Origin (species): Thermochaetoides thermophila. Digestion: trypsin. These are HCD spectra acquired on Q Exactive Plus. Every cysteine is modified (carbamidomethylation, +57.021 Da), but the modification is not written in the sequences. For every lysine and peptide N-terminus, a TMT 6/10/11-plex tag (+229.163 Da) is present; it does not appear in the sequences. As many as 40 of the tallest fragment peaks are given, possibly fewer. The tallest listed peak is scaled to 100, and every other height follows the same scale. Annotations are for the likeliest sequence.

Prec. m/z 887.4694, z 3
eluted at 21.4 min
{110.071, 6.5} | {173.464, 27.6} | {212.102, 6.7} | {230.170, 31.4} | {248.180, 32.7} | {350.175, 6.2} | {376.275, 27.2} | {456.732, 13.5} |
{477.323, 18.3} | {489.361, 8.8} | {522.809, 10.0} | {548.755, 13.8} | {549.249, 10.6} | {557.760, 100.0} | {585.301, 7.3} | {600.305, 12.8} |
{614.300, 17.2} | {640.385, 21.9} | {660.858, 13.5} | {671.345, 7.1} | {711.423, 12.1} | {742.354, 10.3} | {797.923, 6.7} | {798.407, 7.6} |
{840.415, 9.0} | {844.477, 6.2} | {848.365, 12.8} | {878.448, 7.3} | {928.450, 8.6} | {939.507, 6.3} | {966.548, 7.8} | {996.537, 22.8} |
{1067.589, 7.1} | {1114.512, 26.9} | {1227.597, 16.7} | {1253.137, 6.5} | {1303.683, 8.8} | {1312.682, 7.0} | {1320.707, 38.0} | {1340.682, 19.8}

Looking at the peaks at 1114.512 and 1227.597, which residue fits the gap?
The two peaks differ by 113.085; this matches leucine or isoleucine (L/I), residue mass 113.084.

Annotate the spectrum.
- 557.760: b9++
- 1320.707: y11+
- 230.170: tag ion
- 376.275: y1+
- 1114.512: b9+
- 996.537: y7+
- 640.385: y3+
- 1340.682: b11+
- 477.323: y2+
- 614.300: b10++
- 1227.597: b10+
- 548.755: b9-H2O++
- 660.858: y11++
- 456.732: b7++
- 711.423: y4+
- 549.249: b9-NH3++
- 1303.683: y11-NH3+
- 798.407: b6+
- 585.301: b3+
- 1312.682: a11+
- 212.102: internal PGG
- 110.071: imm H
- 939.507: y6+
- 350.175: b5++

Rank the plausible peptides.
MSHGGVNSDILPGGIGNNAYTK
Assignment confidence: 0.99

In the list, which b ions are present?
b3, b5, b6, b7, b9, b10 and b11.

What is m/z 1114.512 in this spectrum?
That's b9+ at m/z 1114.512, in other words the first 9 residues (MSHGGVNSD), charge 1+.

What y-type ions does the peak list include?
y1, y2, y3, y4, y6, y7 and y11.

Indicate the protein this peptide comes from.
Allergen Asp f 4 (CTHT_0055620, G0SC22, Chaetomium thermophilum), residues 249 to 270.